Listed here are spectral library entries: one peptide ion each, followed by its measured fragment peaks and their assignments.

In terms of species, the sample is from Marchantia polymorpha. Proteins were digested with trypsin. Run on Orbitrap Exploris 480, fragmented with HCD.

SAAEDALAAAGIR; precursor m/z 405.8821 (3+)
```text
- 120.080 <9%>
- 131.081 <46%> = a2
- 143.081 <24%> = internal AA
- 143.118 <11%> = internal GI-CO
- 158.092 <9%> = y1-NH3
- 159.020 <7%>
- 159.076 <24%> = b2
- 161.036 <6%>
- 171.112 <4%> = internal GI
- 173.092 <12%> = internal AE-CO
- 175.086 <5%>
- 175.119 <34%> = y1
- 177.030 <16%>
- 185.092 <5%>
- 185.128 <5%> = internal AL
- 187.071 <5%> = internal DA
- 200.103 <4%> = internal AAG
- 201.087 <15%> = internal AE
- 208.634 <5%> = y4^2
- 212.103 <6%> = b3-H2O
- 230.113 <13%> = b3
- 233.057 <17%>
- 245.076 <7%> = internal ED
- 251.067 <68%>
- 256.092 <4%>
- 271.139 <5%> = internal AAAG
- 271.176 <7%> = y2-NH3
- 285.191 <5%>
- 288.202 <6%> = y2
- 298.104 <5%> = internal AED-H2O
- 309.119 <5%>
- 316.113 <31%> = internal AED
- 327.129 <11%>
- 328.197 <10%> = y3-NH3
- 345.224 <50%> = y3
- 353.145 <4%>
- 359.156 <9%> = b4
- 367.124 <5%>
- 385.136 <5%>
- 387.152 <15%> = internal AAED
- 396.160 <8%>
- 396.663 <17%>
- 399.233 <9%> = y4-NH3
- 416.178 <5%>
- 416.261 <89%> = y4
- 428.175 <5%>
- 438.159 <6%>
- 456.172 <23%> = b5-H2O
- 458.187 <5%>
- 474.180 <12%> = b5
- 487.252 <5%>
- 487.297 <87%> = y5
- 500.197 <5%>
- 527.208 <20%> = b6-H2O
- 541.254 <6%>
- 542.256 <7%>
- 545.220 <22%> = b6
- 558.334 <100%> = y6
- 559.265 <67%>
- 640.292 <5%> = b7-H2O
- 658.305 <8%> = b7
- 671.416 <13%> = y7
- 742.454 <7%> = y8
- 857.483 <10%> = y9
```
Confidence: 99%

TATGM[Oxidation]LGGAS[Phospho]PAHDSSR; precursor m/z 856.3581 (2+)
```text
- 129.102 <5%>
- 130.086 <9%>
- 145.097 <13%> = a2
- 147.113 <12%>
- 173.092 <18%> = b2
- 175.119 <9%> = y1
- 205.064 <8%> = internal GM[Oxidation]
- 246.180 <6%>
- 262.150 <8%> = y2
- 288.083 <5%>
- 306.112 <10%> = internal TGM[Oxidation]
- 313.151 <10%> = b4-H2O
- 331.160 <6%> = b4
- 347.228 <5%>
- 349.182 <30%> = y3
- 352.126 <6%>
- 396.189 <5%>
- 414.198 <6%> = b5-CH4SO
- 442.174 <6%>
- 460.186 <13%> = b5-H2O
- 464.208 <22%> = y4
- 478.199 <8%> = b5
- 491.282 <9%>
- 509.271 <6%>
- 512.233 <11%> = y11-H3PO4^2
- 527.281 <6%> = b6-CH4SO
- 563.287 <6%>
- 568.775 <12%> = y12-H3PO4^2
- 573.271 <9%> = b6-H2O
- 578.314 <18%>
- 601.267 <27%> = y5
- 601.781 <6%>
- 610.292 <9%>
- 617.765 <6%> = y12^2
- 638.804 <13%>
- 642.290 <8%> = y13-H3PO4^2
- 670.802 <12%> = y14-H3PO4^2
- 687.790 <7%>
- 689.331 <19%>
- 706.375 <9%>
- 712.321 <6%>
- 721.325 <22%> = y15-H3PO4^2
- 757.358 <7%>
- 766.365 <11%>
- 769.356 <82%> = y7
- 775.367 <35%>
- 792.436 <7%>
- 798.364 <11%>
- 807.359 <35%>
- 824.359 <9%> = precursor-CH4SO^2
- 838.377 <23%> = y8-H3PO4
- 845.382 <8%> = b10-H3PO4
- 909.411 <15%> = y9-H3PO4
- 936.354 <6%> = y8
- 966.436 <38%> = y10-H3PO4
- 1005.475 <11%>
- 1022.511 <11%>
- 1023.456 <100%> = y11-H3PO4
- 1041.473 <8%>
- 1064.414 <11%> = y10
- 1121.435 <33%> = y11
- 1136.542 <39%> = y12-H3PO4
- 1234.519 <10%> = y12
- 1276.610 <6%>
```
Confidence: 99%

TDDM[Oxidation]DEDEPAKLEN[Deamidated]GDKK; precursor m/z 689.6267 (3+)
```text
- 129.066 <18%>
- 129.102 <100%> = y1-H2O
- 130.086 <15%> = y1-NH3
- 145.097 <10%>
- 147.112 <34%> = y1
- 153.066 <8%>
- 169.097 <6%> = internal PA
- 171.076 <43%>
- 173.055 <6%> = internal N[Deamidated]G
- 182.045 <13%>
- 189.087 <41%> = a2
- 199.071 <14%> = b2-H2O
- 217.081 <51%> = b2
- 245.076 <13%> = internal DE
- 246.181 <8%>
- 257.197 <10%> = y2-H2O
- 263.069 <17%> = internal DM[Oxidation]
- 275.207 <59%> = y2
- 297.191 <22%> = internal PAK
- 314.098 <17%> = b3-H2O
- 332.108 <31%> = b3
- 360.108 <6%>
- 378.095 <14%> = internal DDM[Oxidation]
- 408.150 <15%>
- 426.161 <17%>
- 447.255 <29%> = y4
- 466.755 <8%> = y8^2
- 479.144 <6%> = b4
- 507.138 <7%> = internal DM[Oxidation]DE
- 525.228 <8%>
- 539.319 <7%> = internal PAKLE
- 550.800 <28%> = y10^2
- 562.282 <28%> = y5
- 606.315 <16%> = y11-H2O^2
- 615.321 <7%> = y11^2
- 622.165 <7%>
- 654.344 <10%> = internal PAKLEN[Deamidated]
- 658.302 <8%>
- 671.336 <9%>
- 672.835 <13%> = y12^2
- 673.322 <12%>
- 691.324 <21%> = y6
- 728.351 <10%> = y13-H2O^2
- 737.356 <16%> = y13^2
- 785.865 <6%> = y14-H2O^2
- 786.384 <7%>
- 794.869 <34%> = y14^2
- 804.408 <36%> = y7
- 826.393 <13%>
- 836.388 <11%> = y15-CH4SO^2
- 868.386 <12%> = y15^2
- 893.901 <19%> = y16-CH4SO^2
- 898.415 <5%>
- 917.397 <6%>
- 925.900 <20%> = y16^2
- 932.503 <12%> = y8
- 951.414 <9%> = y17-CH4SO^2
- 954.487 <11%>
- 983.413 <11%> = y17^2
- 1003.539 <8%> = y9
- 1082.584 <6%> = y10-H2O
- 1100.592 <38%> = y10
- 1229.632 <7%> = y11
- 1314.531 <5%>
```
Confidence: 99%

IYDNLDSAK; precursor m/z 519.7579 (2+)
```text
- 120.081 <4%>
- 129.102 <11%> = y1-H2O
- 130.086 <5%> = y1-NH3
- 131.070 <4%>
- 136.075 <100%> = imm. Y
- 147.113 <13%> = y1
- 149.080 <3%>
- 156.077 <9%>
- 175.118 <2%>
- 200.139 <3%> = y2-H2O
- 207.113 <8%>
- 218.149 <6%> = y2
- 219.112 <3%>
- 228.134 <4%> = internal NL
- 230.077 <10%> = internal DN
- 235.107 <3%>
- 249.159 <47%> = a2
- 251.102 <2%> = internal YD-CO
- 256.092 <4%>
- 260.196 <2%>
- 275.125 <2%>
- 277.154 <5%> = b2
- 279.097 <4%> = internal YD
- 283.110 <3%>
- 285.107 <2%>
- 287.171 <1%> = y3-H2O
- 293.135 <2%>
- 298.139 <3%> = internal LDS-H2O
- 305.181 <26%> = y3
- 316.150 <2%> = internal LDS
- 327.166 <2%>
- 342.189 <1%>
- 343.161 <5%> = internal DNL
- 369.176 <2%>
- 393.140 <7%> = internal YDN
- 402.197 <2%> = y4-H2O
- 420.208 <16%> = y4
- 430.193 <2%> = internal NLDS
- 438.199 <3%>
- 441.161 <3%>
- 456.243 <2%>
- 458.187 <5%> = internal DNLD
- 478.229 <3%> = a4
- 506.223 <2%> = b4
- 510.182 <1%>
- 533.292 <8%> = y5
- 545.216 <3%>
- 581.217 <2%>
- 586.318 <2%>
- 621.251 <2%>
- 630.308 <3%> = y6-NH3
- 632.360 <3%>
- 647.334 <23%> = y6
- 683.371 <7%>
- 703.398 <3%>
- 726.370 <2%>
- 744.352 <4%> = y7-H2O
- 745.336 <6%> = y7-NH3
- 762.361 <71%> = y7
- 773.334 <2%>
- 804.443 <4%>
- 875.479 <2%>
- 907.409 <4%> = y8-H2O
- 925.424 <58%> = y8
```
Confidence: 99%